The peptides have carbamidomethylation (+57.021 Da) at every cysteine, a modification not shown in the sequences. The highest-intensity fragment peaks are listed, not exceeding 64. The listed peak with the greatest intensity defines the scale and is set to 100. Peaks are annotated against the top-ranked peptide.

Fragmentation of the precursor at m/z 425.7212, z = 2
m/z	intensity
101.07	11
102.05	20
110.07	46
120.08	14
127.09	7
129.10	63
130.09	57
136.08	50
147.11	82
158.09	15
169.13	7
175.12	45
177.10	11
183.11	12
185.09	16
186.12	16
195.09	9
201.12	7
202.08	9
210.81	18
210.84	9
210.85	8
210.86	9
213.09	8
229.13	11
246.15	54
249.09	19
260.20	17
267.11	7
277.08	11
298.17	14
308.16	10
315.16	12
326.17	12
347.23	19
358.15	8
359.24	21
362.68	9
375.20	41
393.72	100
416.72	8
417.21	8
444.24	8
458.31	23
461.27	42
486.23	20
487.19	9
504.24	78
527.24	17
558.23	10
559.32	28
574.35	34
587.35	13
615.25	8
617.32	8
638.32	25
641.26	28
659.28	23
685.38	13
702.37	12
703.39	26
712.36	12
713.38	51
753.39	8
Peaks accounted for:
147.11: y1 +K
260.20: y2 +L
347.23: y3 +S
461.27: y4 +N
574.35: y5 +I
703.39: y6 +E
277.08: b2 +M(+15.99)E
129.10: y1-H2O
130.09: y1-NH3
444.24: y4-NH3
685.38: y6-H2O
213.09: b2-CH4SO
326.17: b3-CH4SO
487.19: b4-NH3
527.24: b5-CH4SO
249.09: a2
393.72: parent-CH4SO^2+
417.21: parent-NH3^2+
315.16: internal-INS
102.05: immonium E
Best candidate: M(+15.99)EINSLK [very strong, 99%]
Calculated mass: 849.4266 Da
Error: +1.5 ppm
Intensity explained: 41%
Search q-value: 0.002
Neutral mass: 849.428 Da

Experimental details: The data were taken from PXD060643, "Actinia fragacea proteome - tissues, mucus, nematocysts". Sample origin: Actinia fragacea. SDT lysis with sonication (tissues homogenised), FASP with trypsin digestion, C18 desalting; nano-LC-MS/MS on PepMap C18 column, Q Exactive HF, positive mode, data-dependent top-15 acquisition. The proteins underwent trypsin digestion. MS/MS acquired on Q Exactive HF.